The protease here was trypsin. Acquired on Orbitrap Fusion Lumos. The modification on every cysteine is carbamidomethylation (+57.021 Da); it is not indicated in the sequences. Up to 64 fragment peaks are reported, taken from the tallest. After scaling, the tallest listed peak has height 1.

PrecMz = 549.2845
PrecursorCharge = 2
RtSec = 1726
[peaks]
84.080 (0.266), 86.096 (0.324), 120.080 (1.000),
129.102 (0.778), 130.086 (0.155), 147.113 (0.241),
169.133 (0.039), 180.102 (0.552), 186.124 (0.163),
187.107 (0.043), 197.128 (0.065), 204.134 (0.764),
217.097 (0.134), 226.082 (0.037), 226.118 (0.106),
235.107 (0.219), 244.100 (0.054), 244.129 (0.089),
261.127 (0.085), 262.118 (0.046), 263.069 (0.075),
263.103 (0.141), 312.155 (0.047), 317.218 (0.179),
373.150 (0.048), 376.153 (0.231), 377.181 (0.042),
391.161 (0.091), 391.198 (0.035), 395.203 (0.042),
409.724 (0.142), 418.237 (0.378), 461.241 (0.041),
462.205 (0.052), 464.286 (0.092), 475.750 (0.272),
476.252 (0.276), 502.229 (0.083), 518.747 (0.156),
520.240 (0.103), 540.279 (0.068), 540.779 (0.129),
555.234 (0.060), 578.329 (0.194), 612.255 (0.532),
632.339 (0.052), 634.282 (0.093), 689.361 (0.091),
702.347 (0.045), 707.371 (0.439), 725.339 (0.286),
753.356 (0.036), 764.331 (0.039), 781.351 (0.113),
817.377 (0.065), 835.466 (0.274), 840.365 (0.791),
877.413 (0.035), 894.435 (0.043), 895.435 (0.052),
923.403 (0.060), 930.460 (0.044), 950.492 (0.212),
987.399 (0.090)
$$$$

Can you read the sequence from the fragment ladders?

The uncharged mass of the precursor at m/z 549.2845 (2+) is 1096.554 Da.

Beginning at water plus a proton (19.018), read the y ions from the C-terminus:
y1 147.113: +128.095 = K
y2 204.134: +57.021 = G
y3 317.218: +113.084 = L/I
y4 464.286: +147.068 = F
y5 578.329: +114.043 = N
y6 707.371: +129.042 = E
y7 835.466: +128.095 = K
y8 950.492: +115.026 = D
Step from the last y ion to MH+: 147.07 = F

Take a proton (1.007) as the start and read the b series from the N-terminus:
b2 263.103: +262.096 = perhaps D + F, or M + M (order unknown)
b3 391.198: +128.095 = K
b4 520.240: +129.042 = E
b5 634.282: +114.042 = N
b6 781.351: +147.069 = F
b7 894.435: +113.084 = L/I
Going from the last b ion to the whole peptide (MH+ minus water): 185.12 = perhaps G + K (order unknown)

The matching peptide is FDKENFLGK; 1096.555 Da is its calculated mass. The mass differences alone cannot distinguish L from I.

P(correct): 0.99
Fragment ions: Imm-F (120.080), y1-H2O (129.102), y2 (204.134), y6 (707.371), y7++ (418.237), Imm-L/I (86.096), y8++ isotope (476.252), y7 (835.466), y8++ (475.750), Imm-K-NH3 (84.080), y1 (147.113), a2 (235.107), y8 (950.492), y5 (578.329), y3 (317.218), y2-H2O (186.124), y1-NH3 (130.086), y7-NH3++ (409.724), b2 (263.103), b6 (781.351), b4 (520.240), b5 (634.282), y4 (464.286), int(ENF) (391.161), y6-H2O (689.361), int(DK) (244.129), b4-H2O (502.229), prec-H2O++ (540.279), int(ENF-H2O) (373.150), int(NF) (262.118), y2-NH3 (187.107), b7 (894.435), b6-NH3 (764.331), a6 (753.356), b3 (391.198), b7-NH3 (877.413)